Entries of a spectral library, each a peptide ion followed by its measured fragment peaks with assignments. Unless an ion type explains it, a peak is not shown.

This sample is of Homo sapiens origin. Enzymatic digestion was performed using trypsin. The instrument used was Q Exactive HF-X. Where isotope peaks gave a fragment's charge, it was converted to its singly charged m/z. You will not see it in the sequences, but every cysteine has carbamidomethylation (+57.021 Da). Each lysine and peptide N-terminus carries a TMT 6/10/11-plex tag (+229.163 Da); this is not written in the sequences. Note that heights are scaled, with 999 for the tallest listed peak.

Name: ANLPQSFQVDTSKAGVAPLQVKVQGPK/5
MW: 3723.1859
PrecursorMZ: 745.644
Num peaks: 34
101.071 77 Imm-Q
120.081 421 Imm-F
226.119 135 internal-PQ
230.171 599 cleaved tag
276.135 70 internal-FQ
339.204 52 internal-LPQ
376.277 142 y1
415.251 278 b2
473.330 97 y2
500.341 201 a3
528.338 999 b3
625.390 94 b4
642.416 63 internal-KVQG
658.411 92 y4
753.448 215 b5
757.480 69 y5
822.470 348 b6-H2O
840.481 220 b6
987.554 63 b7
1114.739 121 y6
1115.609 61 b8
1213.807 89 y7
1341.865 105 y8
1454.958 48 y9
1552.005 429 y10
1623.044 124 y11
1779.134 64 y13
2294.459 66 y16
2395.509 192 y17
2510.537 343 y18
2609.607 282 y19
2720.642 89 y20-NH3
2884.736 58 y21
2971.768 89 y22
P(correct): 99%

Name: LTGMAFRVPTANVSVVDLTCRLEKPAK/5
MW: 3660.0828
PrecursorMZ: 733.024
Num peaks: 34
120.081 165 Imm-F
230.171 565 cleaved tag
315.260 72 a1
343.255 112 b1
376.277 148 y1
384.190 50 internal-PTAN
501.325 44 b3
544.367 203 y3
632.367 85 b4
703.404 152 b5
901.626 121 y4
989.548 79 b7-NH3
1006.573 254 b7
1088.618 42 b8-NH3
1105.640 79 b8
1143.753 108 y6
1303.744 63 b10
1346.786 40 a11
1374.781 142 b11
1442.861 69 y8-NH3
1488.824 412 b12
1543.904 76 y9-NH3
1587.891 97 b13
1656.909 128 b14-H2O
1674.019 999 y10
1674.925 228 b14
1774.001 123 b15
1789.048 208 y11
1888.115 251 y12
1988.082 365 b17
2074.219 278 y14
2173.290 56 y15
2556.470 132 y19
3117.755 55 b24
P(correct): 99%